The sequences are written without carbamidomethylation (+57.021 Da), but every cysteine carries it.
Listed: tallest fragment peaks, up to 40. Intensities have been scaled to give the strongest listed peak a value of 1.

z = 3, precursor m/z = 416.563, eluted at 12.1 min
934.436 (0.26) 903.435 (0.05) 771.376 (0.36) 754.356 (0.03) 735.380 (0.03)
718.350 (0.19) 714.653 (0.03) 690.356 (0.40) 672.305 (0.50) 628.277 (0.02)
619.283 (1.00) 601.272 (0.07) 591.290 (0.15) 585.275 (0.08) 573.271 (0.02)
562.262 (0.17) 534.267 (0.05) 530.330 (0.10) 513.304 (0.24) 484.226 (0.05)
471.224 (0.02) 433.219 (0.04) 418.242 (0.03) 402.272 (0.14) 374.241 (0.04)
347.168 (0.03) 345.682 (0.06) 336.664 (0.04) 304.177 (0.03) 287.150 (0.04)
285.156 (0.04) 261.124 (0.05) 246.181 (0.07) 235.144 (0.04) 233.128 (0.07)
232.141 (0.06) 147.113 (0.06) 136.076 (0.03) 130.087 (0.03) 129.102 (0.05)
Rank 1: FREEGVQGVVK
Posterior probability: 99%
Monoisotopic mass: 1246.6670 Da | Bonds covered: 9 of 10 | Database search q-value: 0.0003 | Precursor neutral mass: 1246.667 Da
What each peak is:
* 129.102 = y1-H2O
* 130.087 = y1-NH3
* 147.113 = y1
* 246.181 = y2
* 285.156 = internal-GVQ
* 287.150 = b2-NH3
* 304.177 = b2
* 402.272 = y4
* 433.219 = b3
* 513.304 = y5-NH3
* 530.330 = y5
* 534.267 = a4
* 562.262 = b4
* 591.290 = a5
* 601.272 = b5-H2O
* 619.283 = b5
* 690.356 = a6
* 718.350 = b6
* 903.435 = b8

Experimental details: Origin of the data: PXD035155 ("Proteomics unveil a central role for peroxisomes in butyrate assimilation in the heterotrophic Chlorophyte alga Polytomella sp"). Species of origin: Polytomella sp. SAG 198.80. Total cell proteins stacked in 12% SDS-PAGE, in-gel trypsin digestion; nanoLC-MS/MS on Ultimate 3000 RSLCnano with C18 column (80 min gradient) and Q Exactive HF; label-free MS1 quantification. The proteins had been digested by trypsin. Recorded on Q Exactive HF.